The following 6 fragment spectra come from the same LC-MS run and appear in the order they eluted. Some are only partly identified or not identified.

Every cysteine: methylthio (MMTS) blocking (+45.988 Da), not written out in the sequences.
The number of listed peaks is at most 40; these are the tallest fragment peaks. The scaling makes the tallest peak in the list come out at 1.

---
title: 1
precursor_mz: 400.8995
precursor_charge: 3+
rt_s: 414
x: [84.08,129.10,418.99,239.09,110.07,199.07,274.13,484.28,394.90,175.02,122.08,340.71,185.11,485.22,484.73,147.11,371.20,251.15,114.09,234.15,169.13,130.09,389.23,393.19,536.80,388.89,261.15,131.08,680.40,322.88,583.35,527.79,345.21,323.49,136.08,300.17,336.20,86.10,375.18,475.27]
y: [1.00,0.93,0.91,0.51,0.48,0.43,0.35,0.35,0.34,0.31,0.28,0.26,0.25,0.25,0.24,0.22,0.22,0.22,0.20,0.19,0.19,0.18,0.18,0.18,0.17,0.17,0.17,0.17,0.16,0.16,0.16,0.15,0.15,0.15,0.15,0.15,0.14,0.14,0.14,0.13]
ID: EIAGIVLDVGSK (strong, 90%)
Peak annotations: imm(K-17) = 84.08, imm(L/I) = 86.10, y1-18 = 129.10, y1-17 = 130.09, y1 = 147.11, y2 = 234.15, prec-18(3+) = 394.90, b5 = 484.28, b6 = 583.35

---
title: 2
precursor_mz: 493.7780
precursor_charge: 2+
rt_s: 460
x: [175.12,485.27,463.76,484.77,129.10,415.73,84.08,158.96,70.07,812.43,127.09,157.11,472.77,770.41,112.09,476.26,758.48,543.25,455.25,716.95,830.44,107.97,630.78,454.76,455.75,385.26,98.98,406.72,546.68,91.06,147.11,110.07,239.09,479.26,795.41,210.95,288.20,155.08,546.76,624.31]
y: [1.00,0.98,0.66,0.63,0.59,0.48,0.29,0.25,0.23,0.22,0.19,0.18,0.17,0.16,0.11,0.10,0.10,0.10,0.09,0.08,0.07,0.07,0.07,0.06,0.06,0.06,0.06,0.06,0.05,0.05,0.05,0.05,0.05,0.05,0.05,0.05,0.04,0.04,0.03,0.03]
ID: no confident match

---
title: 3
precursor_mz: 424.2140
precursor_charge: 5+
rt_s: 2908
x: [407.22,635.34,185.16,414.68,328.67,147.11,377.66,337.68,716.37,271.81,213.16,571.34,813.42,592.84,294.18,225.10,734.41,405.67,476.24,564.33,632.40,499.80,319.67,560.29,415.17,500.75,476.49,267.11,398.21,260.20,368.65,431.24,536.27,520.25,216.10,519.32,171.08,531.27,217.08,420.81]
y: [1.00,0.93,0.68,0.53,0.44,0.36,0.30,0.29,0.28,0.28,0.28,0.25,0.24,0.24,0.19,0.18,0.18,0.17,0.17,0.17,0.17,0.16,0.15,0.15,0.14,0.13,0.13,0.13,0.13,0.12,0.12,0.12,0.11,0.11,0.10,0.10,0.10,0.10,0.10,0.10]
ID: TNSHVKEELEHPGVEHFK (strong, 90%)
Peak annotations: y1 = 147.11, b2 = 216.10, y7(3+) = 271.81, y2 = 294.18, y10(3+) = 398.21, y7(2+) = 407.22, prec-17(5+) = 420.81, y3 = 431.24, int. PGVEH = 520.25, y9-18(2+) = 531.27, y4 = 560.29, y6 = 716.37, y7 = 813.42

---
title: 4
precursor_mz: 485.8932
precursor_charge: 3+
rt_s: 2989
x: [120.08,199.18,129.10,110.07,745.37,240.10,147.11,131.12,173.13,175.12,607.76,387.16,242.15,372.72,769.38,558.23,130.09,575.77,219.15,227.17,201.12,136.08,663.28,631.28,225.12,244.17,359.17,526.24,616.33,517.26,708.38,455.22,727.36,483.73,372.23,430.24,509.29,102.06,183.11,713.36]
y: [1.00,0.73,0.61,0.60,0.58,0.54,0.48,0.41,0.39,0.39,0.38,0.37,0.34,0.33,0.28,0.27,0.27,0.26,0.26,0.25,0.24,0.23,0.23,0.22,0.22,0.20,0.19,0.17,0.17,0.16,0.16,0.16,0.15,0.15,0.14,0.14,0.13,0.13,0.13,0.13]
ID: LQVCGHEM[Oxidation]LAHR (strong, 90%)
Peak annotations: imm(E) = 102.06, imm(H) = 110.07, y1 = 175.12, b2-17 = 225.12, b2 = 242.15, y7(2+) = 455.22, y8(2+) = 483.73, y9(2+) = 558.23, y10-64(2+) = 575.77, y10(2+) = 607.76, y11-17(2+) = 663.28, y6-64 = 708.38

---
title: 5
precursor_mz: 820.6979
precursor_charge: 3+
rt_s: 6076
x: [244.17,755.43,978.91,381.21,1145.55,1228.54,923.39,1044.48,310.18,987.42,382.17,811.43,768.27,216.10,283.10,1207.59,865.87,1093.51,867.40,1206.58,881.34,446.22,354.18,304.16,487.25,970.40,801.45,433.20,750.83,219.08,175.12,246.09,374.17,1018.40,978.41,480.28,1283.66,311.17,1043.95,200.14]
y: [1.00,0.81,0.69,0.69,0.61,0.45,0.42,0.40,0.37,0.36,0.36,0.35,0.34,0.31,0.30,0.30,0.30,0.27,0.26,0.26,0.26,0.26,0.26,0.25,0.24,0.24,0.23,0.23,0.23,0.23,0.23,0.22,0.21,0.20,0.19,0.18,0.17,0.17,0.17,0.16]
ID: ASTNIQDTEGNTPLHLACDEER (very strong, 99%)
Peak annotations: y1 = 175.12, y2 = 304.16, b4 = 374.17, y3 = 433.20, b5 = 487.25, y13(2+) = 750.83, y6 = 768.27, y15(2+) = 865.87, y7 = 881.34, y16(2+) = 923.39, y17-18(2+) = 978.41, y17-17(2+) = 978.91, y17(2+) = 987.42, y8 = 1018.40, y18(2+) = 1043.95, y10 = 1228.54

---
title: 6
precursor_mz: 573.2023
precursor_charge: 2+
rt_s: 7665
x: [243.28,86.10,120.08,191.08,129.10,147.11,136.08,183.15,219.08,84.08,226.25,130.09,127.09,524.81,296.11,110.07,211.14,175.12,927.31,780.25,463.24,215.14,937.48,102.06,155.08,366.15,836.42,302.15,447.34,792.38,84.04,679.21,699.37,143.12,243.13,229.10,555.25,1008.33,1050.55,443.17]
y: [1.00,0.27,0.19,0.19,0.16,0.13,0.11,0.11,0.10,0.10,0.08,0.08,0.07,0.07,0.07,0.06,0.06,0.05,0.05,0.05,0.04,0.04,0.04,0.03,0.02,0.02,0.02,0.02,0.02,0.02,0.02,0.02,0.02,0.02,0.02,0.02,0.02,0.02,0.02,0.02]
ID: M[Oxidation]AFTCSFCK (very strong, 99%)
Peak annotations: imm(K-17) = 84.08, imm(F) = 120.08, y1-18 = 129.10, y1-17 = 130.09, y1 = 147.11, b2-64 = 155.08, a2 = 191.08, b2 = 219.08, y2 = 296.11, b3-64 = 302.15, b3 = 366.15, y3 = 443.17, y5 = 679.21, y6 = 780.25, y7 = 927.31

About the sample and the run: Organism: Homo sapiens. The study identifies PHF3 as a reader of the phosphorylated RNA polymerase II C-terminal domain and a regulator of transcription and mRNA stability. This dataset maps the PHF3 interactome: FLAG-tagged PHF3 was transiently expressed in HEK293T cells and immunoprecipitated with anti-FLAG beads, with empty-vector immunoprecipitations as controls, across several independent experiments. The sample: strain: HEK293T; material: cells (anti-FLAG immunoprecipitate); time: 48 h after transfection. The peptides come from proteins digested with trypsin. Instrument: Q Exactive (fragmentation by HCD).